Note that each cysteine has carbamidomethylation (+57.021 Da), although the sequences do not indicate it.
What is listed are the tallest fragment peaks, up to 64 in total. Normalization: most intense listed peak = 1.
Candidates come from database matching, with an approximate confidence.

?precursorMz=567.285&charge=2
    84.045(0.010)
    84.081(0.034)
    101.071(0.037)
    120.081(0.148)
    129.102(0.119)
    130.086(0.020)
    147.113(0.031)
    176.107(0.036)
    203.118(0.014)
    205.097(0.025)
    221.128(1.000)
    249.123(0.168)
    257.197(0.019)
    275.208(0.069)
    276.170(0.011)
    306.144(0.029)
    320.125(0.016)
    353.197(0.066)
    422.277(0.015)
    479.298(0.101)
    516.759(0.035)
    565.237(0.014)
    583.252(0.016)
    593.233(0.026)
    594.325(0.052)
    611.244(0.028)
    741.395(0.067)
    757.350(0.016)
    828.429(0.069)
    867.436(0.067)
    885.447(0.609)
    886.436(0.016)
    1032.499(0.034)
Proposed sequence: TFGSFDGFKK
Assignment confidence: 0.99
Mods: none; Formula: C54H76N12O15; From protein: Superoxide dismutase (SMACR_03915, A0A8S9A464); Protein positions: 137-146; Measured neutral mass: 1132.555 Da; Order not fixed by the main ion series: none
Annotated peaks: 84.081 imm K-NH3, 120.081 imm F, 129.102 y(1)-H2O, 130.086 y(1)-NH3, 147.113 y(1), 205.097 internal FG, 221.128 a(2), 249.123 b(2), 257.197 y(2)-H2O, 275.208 y(2), 276.170 internal FK, 306.144 b(3), 320.125 internal FDG, 422.277 y(3), 479.298 y(4), 516.759 y(9)(2+), 594.325 y(5), 741.395 y(6), 828.429 y(7), 867.436 y(8)-H2O, 885.447 y(8)

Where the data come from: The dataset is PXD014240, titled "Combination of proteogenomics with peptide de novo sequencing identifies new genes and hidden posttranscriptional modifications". Species sampled: Sordaria macrospora. Sample conditions: strain: R19027 (wild type); genotype: wild type; genome: PRJNA391581; material: mycelium; time: 7 days; medium: BMM liquid medium; method: trypsin digestion, pH 8. Proteolysis: trypsin.